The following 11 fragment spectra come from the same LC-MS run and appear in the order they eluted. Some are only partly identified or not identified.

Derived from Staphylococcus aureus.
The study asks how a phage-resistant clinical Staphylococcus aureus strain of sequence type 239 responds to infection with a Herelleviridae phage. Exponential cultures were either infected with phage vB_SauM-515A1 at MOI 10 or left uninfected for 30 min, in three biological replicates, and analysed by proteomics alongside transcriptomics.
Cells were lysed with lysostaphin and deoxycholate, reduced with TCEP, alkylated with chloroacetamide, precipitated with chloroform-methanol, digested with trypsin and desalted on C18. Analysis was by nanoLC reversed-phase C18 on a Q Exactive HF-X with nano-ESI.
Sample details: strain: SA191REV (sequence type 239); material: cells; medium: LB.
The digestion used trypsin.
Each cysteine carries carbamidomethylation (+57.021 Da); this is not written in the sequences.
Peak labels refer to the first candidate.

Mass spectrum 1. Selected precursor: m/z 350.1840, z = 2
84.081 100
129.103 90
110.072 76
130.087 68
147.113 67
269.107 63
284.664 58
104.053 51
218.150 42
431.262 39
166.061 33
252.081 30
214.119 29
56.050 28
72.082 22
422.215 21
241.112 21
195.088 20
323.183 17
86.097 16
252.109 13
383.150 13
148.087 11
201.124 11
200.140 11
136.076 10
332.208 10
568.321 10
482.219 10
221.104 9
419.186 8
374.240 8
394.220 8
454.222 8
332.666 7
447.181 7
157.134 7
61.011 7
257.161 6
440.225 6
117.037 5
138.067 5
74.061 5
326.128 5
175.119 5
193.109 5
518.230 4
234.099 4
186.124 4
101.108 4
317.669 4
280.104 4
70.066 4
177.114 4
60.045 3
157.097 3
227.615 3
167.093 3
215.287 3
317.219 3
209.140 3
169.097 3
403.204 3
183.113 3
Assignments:
72.082	imm(V)
84.081	imm(K-17)
101.108	imm(K)
104.053	imm(M)
110.072	imm(H)
129.103	y1-18
130.087	y1-17
147.113	y1
157.097	int GV
167.093	int HG-28
195.088	int HG
200.140	y2-18
201.124	y2-17
214.119	int GGV
218.150	y2
241.112	a2
252.109	int HGG
269.107	b2
284.664	y6(2+)
317.219	y3
326.128	b3
374.240	y4
383.150	b4
431.262	y5
454.222	a5
482.219	b5
568.321	y6
Putative IDs:
1. MHGGVAK | very strong
PTMs: none; Error: +0.1 ppm; Cleavages seen: 6 of 6; Residues the ladder does not order: none

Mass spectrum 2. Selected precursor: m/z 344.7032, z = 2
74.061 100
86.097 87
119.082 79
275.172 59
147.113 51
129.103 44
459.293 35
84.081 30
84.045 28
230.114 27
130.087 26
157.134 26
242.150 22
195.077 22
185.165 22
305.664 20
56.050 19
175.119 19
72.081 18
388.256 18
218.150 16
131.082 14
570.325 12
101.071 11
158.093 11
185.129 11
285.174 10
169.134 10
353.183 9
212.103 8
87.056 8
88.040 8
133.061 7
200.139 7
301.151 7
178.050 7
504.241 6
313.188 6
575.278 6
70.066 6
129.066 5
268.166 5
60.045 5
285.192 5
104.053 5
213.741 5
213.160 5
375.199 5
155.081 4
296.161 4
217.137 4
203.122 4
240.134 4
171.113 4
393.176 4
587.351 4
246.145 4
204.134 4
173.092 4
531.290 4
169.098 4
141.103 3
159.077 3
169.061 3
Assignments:
74.061	a1
84.045	imm(Q-17)
84.081	imm(K-17)
86.097	imm(L/I)
101.071	imm(Q)
129.066	int GA
129.103	y1-18
130.087	y1-17
147.113	y1
157.134	int AI-28
171.113	int IG
185.129	int AI
200.139	y2-18
212.103	b2-18
218.150	y2
230.114	b2
242.150	int AIG
275.172	y3
301.151	b3
313.188	int QAI
388.256	y4
459.293	y5
570.325	y6-17
587.351	y6
Putative IDs:
1. TQAIGAK | moderate
2. TQALGAK | very weak
I/L variants: identical fragment masses.

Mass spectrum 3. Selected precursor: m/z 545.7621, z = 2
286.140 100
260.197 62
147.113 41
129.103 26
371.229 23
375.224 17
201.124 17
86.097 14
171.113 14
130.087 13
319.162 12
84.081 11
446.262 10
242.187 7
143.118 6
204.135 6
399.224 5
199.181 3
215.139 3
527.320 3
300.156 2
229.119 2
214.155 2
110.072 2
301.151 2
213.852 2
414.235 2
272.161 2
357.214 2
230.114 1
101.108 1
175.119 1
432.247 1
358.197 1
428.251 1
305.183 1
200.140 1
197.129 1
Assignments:
84.081	imm(K-17)
86.097	imm(L/I)
101.108	imm(K)
110.072	imm(H)
129.103	y1-18
130.087	y1-17
147.113	y1
215.139	a2
Putative IDs:
1. EINHTYGEK | weak

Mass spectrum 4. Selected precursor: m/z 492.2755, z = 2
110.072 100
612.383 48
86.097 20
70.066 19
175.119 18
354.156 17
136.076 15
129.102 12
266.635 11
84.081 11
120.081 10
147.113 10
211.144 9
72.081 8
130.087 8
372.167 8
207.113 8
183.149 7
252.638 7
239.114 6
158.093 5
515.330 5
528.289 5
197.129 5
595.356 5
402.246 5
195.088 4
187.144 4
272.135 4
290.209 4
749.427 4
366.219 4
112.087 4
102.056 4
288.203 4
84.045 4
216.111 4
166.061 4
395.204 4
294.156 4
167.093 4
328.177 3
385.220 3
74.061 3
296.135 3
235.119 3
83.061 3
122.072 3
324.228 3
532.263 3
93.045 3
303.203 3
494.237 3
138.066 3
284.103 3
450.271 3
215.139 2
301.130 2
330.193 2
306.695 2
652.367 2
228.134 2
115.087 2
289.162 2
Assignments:
70.066	imm(P)
86.097	imm(L/I)
110.072	imm(H)
112.087	imm(R-17)
136.076	imm(Y)
158.093	y1-17
175.119	y1
183.149	int PL-28
207.113	a2
211.144	int PL
228.134	int LN
235.119	int HP
272.135	y2-17
289.162	y2
301.130	int YH
306.695	y5(2+)
324.228	int PLL
354.156	b3-18
372.167	b3
385.220	y3-17
402.246	y3
515.330	y4
595.356	y5-17
612.383	y5
Putative IDs:
1. AYHPLLNR | very strong
PTMs: none; Error: +1.6 ppm; Cleavages seen: 5 of 7; Residues the ladder does not order: A1-H3

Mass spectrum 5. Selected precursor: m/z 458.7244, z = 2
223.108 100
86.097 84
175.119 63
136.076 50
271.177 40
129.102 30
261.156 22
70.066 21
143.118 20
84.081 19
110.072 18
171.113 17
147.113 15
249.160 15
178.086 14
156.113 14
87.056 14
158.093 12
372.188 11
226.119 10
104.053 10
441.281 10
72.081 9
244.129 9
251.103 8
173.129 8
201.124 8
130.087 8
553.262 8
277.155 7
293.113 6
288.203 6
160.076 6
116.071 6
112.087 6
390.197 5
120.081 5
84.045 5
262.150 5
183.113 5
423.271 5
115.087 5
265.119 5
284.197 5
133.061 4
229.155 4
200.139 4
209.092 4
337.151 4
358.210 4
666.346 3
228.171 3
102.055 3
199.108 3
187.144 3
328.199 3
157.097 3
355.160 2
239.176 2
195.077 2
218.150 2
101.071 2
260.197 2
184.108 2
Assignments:
84.045	imm(E-18)
84.081	imm(K-17)
86.097	imm(L/I)
87.056	imm(N)
102.055	imm(E)
129.102	y1-18
130.087	y1-17
136.076	imm(Y)
147.113	y1
223.108	a2
244.129	y2-17
249.160	int YL-28
251.103	b2
261.156	y2
265.119	int YE-28
277.155	int YL
293.113	int YE
372.188	y3-18
390.197	y3
553.262	y4
666.346	y5
Putative IDs:
1. SYLYENK | very strong
PTMs: none; Error: +0.5 ppm; Cleavages seen: 5 of 6; Residues the ladder does not order: S1-Y2

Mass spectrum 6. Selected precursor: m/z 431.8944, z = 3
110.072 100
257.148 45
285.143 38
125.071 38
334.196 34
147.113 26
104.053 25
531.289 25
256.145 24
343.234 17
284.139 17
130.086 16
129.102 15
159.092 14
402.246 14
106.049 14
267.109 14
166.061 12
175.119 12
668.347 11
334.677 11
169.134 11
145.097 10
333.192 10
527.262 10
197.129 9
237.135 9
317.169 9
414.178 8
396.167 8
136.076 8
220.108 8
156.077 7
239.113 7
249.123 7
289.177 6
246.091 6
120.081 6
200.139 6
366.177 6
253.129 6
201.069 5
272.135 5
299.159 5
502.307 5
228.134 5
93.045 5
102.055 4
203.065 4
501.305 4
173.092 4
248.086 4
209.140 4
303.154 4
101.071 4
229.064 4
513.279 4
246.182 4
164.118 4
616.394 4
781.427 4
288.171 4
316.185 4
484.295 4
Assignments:
102.055	imm(E)
110.072	imm(H)
120.081	imm(F)
175.119	y1
209.140	a2
237.135	b2
272.135	y2-17
334.677	y5(2+)
366.177	b3
396.167	int HEF-18
402.246	y3
414.178	int HEF
513.279	y4-18
527.262	int HEFL
531.289	y4
668.347	y5
781.427	y6
Putative IDs:
1. VHEFLHELNR | very strong
PTMs: none; Error: -0.9 ppm; Cleavages seen: 7 of 9; Residues the ladder does not order: V1-H2, L8-N9

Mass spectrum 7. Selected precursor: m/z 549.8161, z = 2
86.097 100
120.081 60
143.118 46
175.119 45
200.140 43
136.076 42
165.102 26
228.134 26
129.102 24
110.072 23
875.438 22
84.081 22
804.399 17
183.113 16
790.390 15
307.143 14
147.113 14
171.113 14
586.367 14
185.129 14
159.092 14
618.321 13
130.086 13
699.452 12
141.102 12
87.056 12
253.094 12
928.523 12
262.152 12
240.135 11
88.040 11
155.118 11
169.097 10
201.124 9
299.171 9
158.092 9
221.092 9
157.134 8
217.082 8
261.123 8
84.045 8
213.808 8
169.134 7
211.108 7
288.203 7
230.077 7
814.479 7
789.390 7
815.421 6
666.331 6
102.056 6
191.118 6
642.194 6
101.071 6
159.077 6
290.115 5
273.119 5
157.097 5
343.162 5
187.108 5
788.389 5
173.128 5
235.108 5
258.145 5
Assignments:
86.097	imm(L/I)
87.056	imm(N)
88.040	imm(D)
143.118	a2
158.092	y1-17
171.113	b2
175.119	y1
288.203	y2
299.171	int NLA
343.162	int NDI
586.367	y5
699.452	y6
814.479	y7
928.523	y8
Putative IDs:
1. AVNDINLAIR | very strong
PTMs: none; Error: -1.5 ppm; Cleavages seen: 6 of 9; Residues the ladder does not order: A1-V2, N6-A8

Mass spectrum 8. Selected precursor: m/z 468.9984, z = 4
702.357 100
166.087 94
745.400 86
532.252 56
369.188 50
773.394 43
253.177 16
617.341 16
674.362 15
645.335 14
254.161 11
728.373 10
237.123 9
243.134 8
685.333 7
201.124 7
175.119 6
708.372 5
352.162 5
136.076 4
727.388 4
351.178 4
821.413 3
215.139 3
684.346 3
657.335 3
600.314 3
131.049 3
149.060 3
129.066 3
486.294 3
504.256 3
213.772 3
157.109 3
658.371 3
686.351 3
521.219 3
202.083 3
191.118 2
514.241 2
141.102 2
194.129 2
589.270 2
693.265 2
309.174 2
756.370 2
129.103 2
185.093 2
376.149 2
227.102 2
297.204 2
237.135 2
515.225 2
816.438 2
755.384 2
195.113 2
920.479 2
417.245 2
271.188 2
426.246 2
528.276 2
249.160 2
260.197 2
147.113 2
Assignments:
157.109	y1-18
175.119	y1
215.139	a2
243.134	b2
417.245	y3
528.276	y4-17
600.314	b10(2+)
685.333	b6-18
816.438	b7
821.413	y6
920.479	y7
Putative IDs:
1. IEHHSVLHVFEQLER | strong
PTMs: none; Error: +0.1 ppm; Cleavages seen: 7 of 14; Residues the ladder does not order: I1-E2, H3-L7, E11-Q12, L13-E14

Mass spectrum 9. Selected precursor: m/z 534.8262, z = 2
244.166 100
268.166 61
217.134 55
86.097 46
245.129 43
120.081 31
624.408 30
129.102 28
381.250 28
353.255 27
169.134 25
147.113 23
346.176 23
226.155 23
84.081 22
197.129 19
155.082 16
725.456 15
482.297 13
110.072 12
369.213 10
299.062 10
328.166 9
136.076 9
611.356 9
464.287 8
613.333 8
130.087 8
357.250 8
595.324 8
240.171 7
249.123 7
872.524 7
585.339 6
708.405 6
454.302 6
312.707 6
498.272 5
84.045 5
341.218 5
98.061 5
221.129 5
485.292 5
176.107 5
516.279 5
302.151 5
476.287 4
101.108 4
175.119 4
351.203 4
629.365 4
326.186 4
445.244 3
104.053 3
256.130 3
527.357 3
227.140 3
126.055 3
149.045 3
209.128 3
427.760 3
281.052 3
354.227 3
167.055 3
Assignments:
84.081	imm(K-17)
86.097	imm(L/I)
101.108	imm(K)
120.081	imm(F)
129.102	y1-18
130.087	y1-17
147.113	y1
169.134	a2
197.129	b2
226.155	y2-18
227.140	y2-17
244.166	y2
256.130	int TPG
268.166	int PGL
312.707	y6(2+)
326.186	b3-18
328.166	int PFT-18
346.176	int PFT
354.227	y7-18(2+)
357.250	y3
369.213	int TPGL
381.250	int PGLI
427.760	y8-18(2+)
445.244	b4
476.287	y9-18(2+)
485.292	y9(2+)
527.357	y5
613.333	int PFTPGL
624.408	y6
725.456	y7
872.524	y8
Putative IDs:
1. VPFTPGLIPK | very strong
PTMs: none; Error: -0.1 ppm; Cleavages seen: 8 of 9; Residues the ladder does not order: G6-L7

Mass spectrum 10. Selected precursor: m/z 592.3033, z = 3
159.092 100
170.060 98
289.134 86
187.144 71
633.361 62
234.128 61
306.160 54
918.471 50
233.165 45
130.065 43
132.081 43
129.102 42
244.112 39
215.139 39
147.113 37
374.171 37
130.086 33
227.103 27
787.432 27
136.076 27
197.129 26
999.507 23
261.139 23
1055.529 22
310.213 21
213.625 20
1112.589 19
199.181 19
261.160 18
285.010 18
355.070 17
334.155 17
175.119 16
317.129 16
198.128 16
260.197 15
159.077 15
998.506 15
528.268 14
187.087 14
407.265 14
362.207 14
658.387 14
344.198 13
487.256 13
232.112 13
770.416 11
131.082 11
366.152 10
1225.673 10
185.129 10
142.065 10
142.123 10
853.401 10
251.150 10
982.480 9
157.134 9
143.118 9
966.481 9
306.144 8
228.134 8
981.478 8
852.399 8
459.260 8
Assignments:
131.082	a2
159.077	b2
175.119	y1
306.144	b3
528.268	y8(2+)
658.387	y5
787.432	y6
918.471	y7
1055.529	y8
Putative IDs:
1. TGFLGMLHMEIIQER | strong
PTMs: none; Error: -1.4 ppm; Cleavages seen: 7 of 14; Residues the ladder does not order: T1-G2, L4-L7, I11-E14

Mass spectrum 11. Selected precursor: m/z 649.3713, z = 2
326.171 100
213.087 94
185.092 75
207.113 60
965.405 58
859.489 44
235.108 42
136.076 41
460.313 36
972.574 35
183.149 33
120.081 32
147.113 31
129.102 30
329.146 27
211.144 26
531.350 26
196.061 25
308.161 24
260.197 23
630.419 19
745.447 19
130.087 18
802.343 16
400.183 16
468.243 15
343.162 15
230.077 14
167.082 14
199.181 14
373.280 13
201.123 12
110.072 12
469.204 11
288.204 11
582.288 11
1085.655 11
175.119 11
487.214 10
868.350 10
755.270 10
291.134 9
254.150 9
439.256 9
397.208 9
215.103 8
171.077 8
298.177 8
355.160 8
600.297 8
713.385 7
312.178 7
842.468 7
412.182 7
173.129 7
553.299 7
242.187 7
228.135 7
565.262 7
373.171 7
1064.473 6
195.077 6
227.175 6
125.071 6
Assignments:
129.102	y1-18
130.087	y1-17
147.113	y1
173.129	int SL-28
183.149	int PL-28
185.092	a2
195.077	b2-18
199.181	int LL-28
201.123	int SL
211.144	int PL
213.087	b2
215.103	int DV
227.175	int LL
228.135	int LN
230.077	int ND
242.187	y2-18
260.197	y2
298.177	a3
308.161	b3-18
326.171	b3
329.146	int NDV
343.162	int LND
373.171	int DVAS
373.280	y3
400.183	int NDVA
439.256	b4
460.313	y4
531.350	y5
553.299	b5
630.419	y6
745.447	y7
842.468	y8-17
859.489	y8
972.574	y9
1085.655	y10
Putative IDs:
1. DPLLNDVASLLK | very strong
PTMs: none; Error: -0.7 ppm; Cleavages seen: 10 of 11; Residues the ladder does not order: D1-P2